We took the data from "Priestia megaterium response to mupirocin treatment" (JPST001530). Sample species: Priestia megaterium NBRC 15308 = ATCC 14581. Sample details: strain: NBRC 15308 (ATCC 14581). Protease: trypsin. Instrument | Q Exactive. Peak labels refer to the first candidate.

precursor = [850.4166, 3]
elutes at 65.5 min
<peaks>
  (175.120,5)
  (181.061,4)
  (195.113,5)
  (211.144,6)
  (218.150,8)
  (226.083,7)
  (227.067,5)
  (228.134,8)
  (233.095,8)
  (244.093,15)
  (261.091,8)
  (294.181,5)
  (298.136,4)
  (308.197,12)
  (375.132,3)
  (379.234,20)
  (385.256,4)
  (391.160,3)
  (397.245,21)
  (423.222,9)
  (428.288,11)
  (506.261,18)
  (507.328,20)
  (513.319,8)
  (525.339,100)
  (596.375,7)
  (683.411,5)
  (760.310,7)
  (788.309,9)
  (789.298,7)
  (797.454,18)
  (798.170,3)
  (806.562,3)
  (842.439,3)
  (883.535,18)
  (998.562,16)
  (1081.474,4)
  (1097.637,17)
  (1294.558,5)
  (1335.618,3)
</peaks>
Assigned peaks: 218.150 is y2; 428.288 is y4; 525.339 is y5; 596.375 is y6; 683.411 is y7; 797.454 is y8; 261.091 is b2; 375.132 is b3; 788.309 is b6; 1081.474 is b9; 1294.558 is b11-NH3; 233.095 is a2; 760.310 is a6; 195.113 is internal-PP; 211.144 is internal-PL; 226.083 is internal-EN-H2O; 228.134 is internal-VQ; 244.093 is internal-EN; 294.181 is internal-PPV; 308.197 is internal-PPL; 379.234 is internal-APPL; 391.160 is internal-NEF; 423.222 is internal-PPVE
Best hit: MENEFHPPVETVQDVNSAPPLAK
ID confidence: 0.90
Calculated mass: 2548.2268 Da; Mass error: +0.5 ppm; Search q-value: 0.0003; Protein match: Dicarboxylate symporter family protein (BG04_3127, A0A0B6ACE1); Location: 400-422; Species: Priestia megaterium; Precursor neutral mass: 2548.228 Da; Residues whose order the peaks leave open: M1-E2, E4-H6, P7-V9, E10-V15, P20-L21, A22-K23